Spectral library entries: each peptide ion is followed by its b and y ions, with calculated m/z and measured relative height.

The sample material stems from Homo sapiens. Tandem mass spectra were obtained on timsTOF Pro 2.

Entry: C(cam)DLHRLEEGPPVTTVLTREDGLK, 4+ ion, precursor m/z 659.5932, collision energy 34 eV
276.065=701 b2
317.218=584 y3
341.658=746 b5++
389.149=320 b3
398.200=309 b6++
462.721=819 b7++
466.264=337 y8++
527.243=713 b8++
555.753=791 b9++
566.322=584 y10++
604.280=814 b10++
616.846=645 y11++
652.806=298 b11++
666.380=573 y12++
682.309=505 b5
702.340=640 b12++
714.906=898 y13++
717.389=421 y6
763.433=859 y14++
791.944=528 y15++
795.393=387 b6
803.388=342 b14++
818.437=483 y7
852.922=679 b15++
856.465=550 y16++
920.986=584 y17++
924.436=713 b7
931.521=819 y8
1030.589=387 y9
1053.478=657 b8
1110.500=999 b9
1131.637=449 y10
1232.684=370 y11
1331.753=382 y12
1428.806=208 y13

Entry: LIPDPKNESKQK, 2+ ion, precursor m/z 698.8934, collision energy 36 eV
227.175=537 b2
619.341=338 y5
733.384=278 y6
778.446=437 b7
861.479=263 y7
958.532=999 y8
1073.559=532 y9
1170.611=393 y10

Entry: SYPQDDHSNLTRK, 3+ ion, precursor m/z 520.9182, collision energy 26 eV
404.262=290 y3
428.243=373 y7++
543.270=330 y9++
607.300=145 y10++
655.826=999 y11++
718.421=204 y6
855.480=66 y7
970.506=369 y8
1085.533=86 y9

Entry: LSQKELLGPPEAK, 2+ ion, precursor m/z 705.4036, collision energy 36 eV
586.320=932 b5
598.320=923 y6
699.404=655 b6
711.404=873 y7
812.488=672 b7
824.488=999 y8
869.509=185 b8
953.530=730 y9

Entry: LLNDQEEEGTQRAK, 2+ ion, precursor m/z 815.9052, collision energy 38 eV
502.310=999 y4
584.304=453 b5
660.379=659 y6
789.421=383 y7
918.464=333 y8
1047.506=142 y9
1175.565=397 y10
1257.559=376 b11
1290.592=631 y11
1404.635=369 y12

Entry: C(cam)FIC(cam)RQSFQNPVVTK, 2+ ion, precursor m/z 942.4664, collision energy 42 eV
347.229=599 y3
543.350=518 y5
581.221=726 b4
737.322=772 b5
865.381=736 b6
952.413=82 b7
1147.611=590 y10
1227.540=999 b9
1303.712=826 y11
1341.583=82 b10

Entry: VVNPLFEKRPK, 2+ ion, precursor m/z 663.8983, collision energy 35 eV
313.187=625 b3
400.267=724 y3
410.240=631 b4
523.324=491 b5
528.362=497 y4
657.404=648 y5
670.392=58 b6
799.435=999 b7
804.473=836 y6
917.557=549 y7
1014.609=818 y8
1083.631=432 b9
1128.652=526 y9
1227.721=380 y10

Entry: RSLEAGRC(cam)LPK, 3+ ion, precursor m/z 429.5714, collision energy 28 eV
244.140=303 b2
337.194=518 y5++
357.224=999 b3
365.705=580 y6++
385.717=522 b7++
465.732=526 b8++
465.745=539 y8++
486.267=406 b4
517.280=369 y4
522.274=730 b9++
522.287=452 y9++
557.304=547 b5
614.326=419 b6
730.403=361 y6
801.440=493 y7
930.483=440 y8

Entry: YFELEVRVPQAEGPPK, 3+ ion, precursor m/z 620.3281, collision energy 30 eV
311.139=360 b2
398.240=461 y4
412.219=246 y8++
440.182=446 b3
469.243=287 b7++
518.777=307 b8++
539.804=362 y10++
553.266=338 b4
589.338=282 y11++
598.320=101 y6
653.859=369 y12++
710.401=367 y13++
726.378=140 y7
774.923=999 y14++
823.431=217 y8
848.457=263 y15++
922.499=270 y9
937.478=125 b7
1036.546=166 b8
1078.600=191 y10

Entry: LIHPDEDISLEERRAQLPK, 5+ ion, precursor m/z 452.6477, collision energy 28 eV
620.362=553 y10++
663.878=999 y11++
720.420=512 y12++
777.934=319 y13++
820.384=336 b7
842.455=262 y14++
868.548=356 y7
899.968=98 y15++

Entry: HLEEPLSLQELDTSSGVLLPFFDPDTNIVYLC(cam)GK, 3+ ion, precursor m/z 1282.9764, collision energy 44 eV
204.134=47 y2
251.150=60 b2
364.165=256 y3
380.193=41 b3
403.706=54 b7++
477.249=217 y4
509.235=59 b4
588.798=57 b10++
640.312=374 y5
640.321=266 y11++
645.340=46 b11++
702.854=47 b12++
719.372=76 b6
739.381=183 y6
753.378=31 b13++
771.369=30 y13++
796.894=35 b14++
806.404=39 b7
840.410=28 b15++
844.903=48 y14++
852.465=22 y7
868.921=91 b16++
893.429=564 y15++
918.455=344 b17++
919.488=61 b8
949.971=165 y16++
966.508=78 y8
974.997=320 b18++
1006.514=115 y17++
1031.539=999 b19++
1047.547=63 b9
1056.048=85 y18++
1067.555=31 y9
1080.065=81 b20++
1084.558=75 y19++
1128.074=63 y20++
1153.599=69 b21++
1171.590=31 y21++
1176.589=66 b10
1182.582=20 y10
1222.114=57 y22++
1227.134=110 b22++
1279.628=149 y23++
1279.635=144 y11
1284.647=120 b23++
1289.674=57 b11
1333.173=25 b24++
1336.170=54 y24++
1390.687=18 b25++
1394.662=36 y12
1400.691=34 y25++
1404.701=35 b12
1441.211=28 b26++
1464.720=34 y26++
1498.232=4 b27++
1505.748=32 b13
1521.262=36 y27++
1541.730=28 y13
1554.774=59 b28++
1564.778=50 y28++
1592.780=61 b14
1604.308=24 b29++
1669.847=38 y30++
1679.812=11 b15
1685.840=36 b30++
1688.799=17 y14

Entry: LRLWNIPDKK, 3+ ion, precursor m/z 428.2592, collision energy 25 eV
270.192=999 b2
342.203=919 b5++
383.277=809 b3
487.287=729 y4
569.356=658 b4
600.372=833 y5
683.399=864 b5
714.414=547 y6
796.483=71 b6